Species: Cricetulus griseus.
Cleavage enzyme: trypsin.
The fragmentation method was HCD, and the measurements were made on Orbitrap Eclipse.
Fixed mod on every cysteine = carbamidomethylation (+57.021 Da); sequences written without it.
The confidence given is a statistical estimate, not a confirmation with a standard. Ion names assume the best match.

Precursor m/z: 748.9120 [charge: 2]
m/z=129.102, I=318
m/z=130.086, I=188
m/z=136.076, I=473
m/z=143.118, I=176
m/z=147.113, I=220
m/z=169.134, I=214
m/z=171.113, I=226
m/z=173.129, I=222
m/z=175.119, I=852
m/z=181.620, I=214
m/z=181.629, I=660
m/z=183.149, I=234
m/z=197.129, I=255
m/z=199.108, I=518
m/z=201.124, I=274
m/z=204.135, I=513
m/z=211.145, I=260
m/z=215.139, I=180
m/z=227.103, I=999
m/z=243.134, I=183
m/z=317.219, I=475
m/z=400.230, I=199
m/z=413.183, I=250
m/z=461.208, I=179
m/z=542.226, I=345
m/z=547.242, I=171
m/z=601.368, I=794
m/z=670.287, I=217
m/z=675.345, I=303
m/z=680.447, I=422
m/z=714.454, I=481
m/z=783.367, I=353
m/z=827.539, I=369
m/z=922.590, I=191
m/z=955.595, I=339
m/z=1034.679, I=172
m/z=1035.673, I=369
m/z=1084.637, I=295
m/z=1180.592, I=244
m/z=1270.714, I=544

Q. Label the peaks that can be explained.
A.
129.102 y1-H2O
130.086 y1-NH3
143.118 internal-IG-CO
147.113 y1
171.113 internal-IG
199.108 a2
204.135 y2
227.103 b2
317.219 y3
413.183 b3
542.226 b4
601.368 y6
670.287 b5
714.454 y7
783.367 b6
827.539 y8
955.595 y9
1084.637 y10
1180.592 b10
1270.714 y11

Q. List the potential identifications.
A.
#1 PEWEQLIGQVLGK [0.99]